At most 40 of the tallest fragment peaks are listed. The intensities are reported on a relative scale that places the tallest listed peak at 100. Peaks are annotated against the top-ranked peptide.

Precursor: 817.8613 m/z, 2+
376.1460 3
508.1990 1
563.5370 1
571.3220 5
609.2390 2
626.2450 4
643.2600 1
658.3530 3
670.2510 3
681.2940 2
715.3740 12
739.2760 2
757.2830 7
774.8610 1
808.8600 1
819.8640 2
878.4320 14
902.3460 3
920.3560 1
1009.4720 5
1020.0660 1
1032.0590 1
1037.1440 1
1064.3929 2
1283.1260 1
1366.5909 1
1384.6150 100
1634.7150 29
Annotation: y5 (571.3220) | y6 +S (658.3530) | y7 +G (715.3740) | y8 +Y (878.4320) | y9 +M (1009.4720) | y12 +PDY (1384.6150) | b5 (626.2450) | b6 +M (757.2830) | b7 +Y (920.3560) | b9 +GS (1064.3929) | y12-H2O (1366.5909) | b6-H2O (739.2760) | b7-H2O (902.3460) | parent-H2O(2+) (808.8600) | parent (1634.7150) | int. PDYMY (670.2510)
Hits:
1. SYPDYMYGSPGELR 90%
Theoretical neutral mass: 1633.7083 Da; Precursor mass error: -0.1 ppm; Intensity explained: 91%; Cleavages seen: 6 of 13; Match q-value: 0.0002; From protein: Homeobox protein Hox-C9 (HOXC9, P31274); Residues: 137-150; Observed mass: 1633.708 Da; Stretches of unproven order: S1-Y2, P3-Y5, P10-R14

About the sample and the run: Organisms in this study: Caenorhabditis elegans and Homo sapiens. Recorded for this sample: strain: Flp-In T-REx 293 (HEK293-derived). The proteins had been digested by trypsin. Acquisition instrument: timsTOF Pro.